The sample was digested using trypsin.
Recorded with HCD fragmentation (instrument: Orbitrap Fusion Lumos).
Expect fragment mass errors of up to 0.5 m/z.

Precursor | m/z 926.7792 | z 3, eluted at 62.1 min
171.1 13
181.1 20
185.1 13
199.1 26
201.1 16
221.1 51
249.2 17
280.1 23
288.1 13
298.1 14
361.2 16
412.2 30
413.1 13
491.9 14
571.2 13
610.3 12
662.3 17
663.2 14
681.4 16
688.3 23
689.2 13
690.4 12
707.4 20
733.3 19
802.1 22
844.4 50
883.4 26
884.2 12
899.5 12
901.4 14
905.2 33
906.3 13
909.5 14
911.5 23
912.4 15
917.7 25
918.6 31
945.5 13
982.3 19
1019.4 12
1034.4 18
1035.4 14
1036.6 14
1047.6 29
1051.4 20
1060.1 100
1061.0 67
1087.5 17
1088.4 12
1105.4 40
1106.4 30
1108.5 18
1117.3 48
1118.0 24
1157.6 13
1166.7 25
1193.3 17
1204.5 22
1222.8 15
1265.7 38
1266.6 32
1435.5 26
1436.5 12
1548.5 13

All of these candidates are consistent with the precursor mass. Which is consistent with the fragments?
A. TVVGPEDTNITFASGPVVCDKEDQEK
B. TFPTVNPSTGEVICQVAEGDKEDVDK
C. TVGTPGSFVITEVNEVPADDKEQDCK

B, that is, TFPTVNPSTGEVICQVAEGDKEDVDK. Tally of matched b and y ions: 1 for A, 18 for B and 4 for C.

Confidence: 99%
Explained peaks: [(1060.1, "y(20)++"), (221.1, "a(2)"), (844.4, "b(8)"), (1117.3, "y(21)++"), (1105.4, "y(10)"), (1265.7, "y(24)++"), (905.2, "y(8)"), (1106.4, "y(10) iso1"), (1435.5, "y(13)"), (1166.7, "y(22)++"), (917.7, "y(17)++"), (1204.5, "y(11)"), (181.1, "y(3)++"), (733.3, "y(6)"), (1034.4, "y(9)"), (1087.5, "b(21)++"), (361.2, "y(3)"), (1035.4, "y(9) iso1"), (945.5, "b(9)"), (1548.5, "y(14)"), (906.3, "y(8) iso1"), (1157.6, "y(22)-H2O++"), (1436.5, "y(13) iso1")]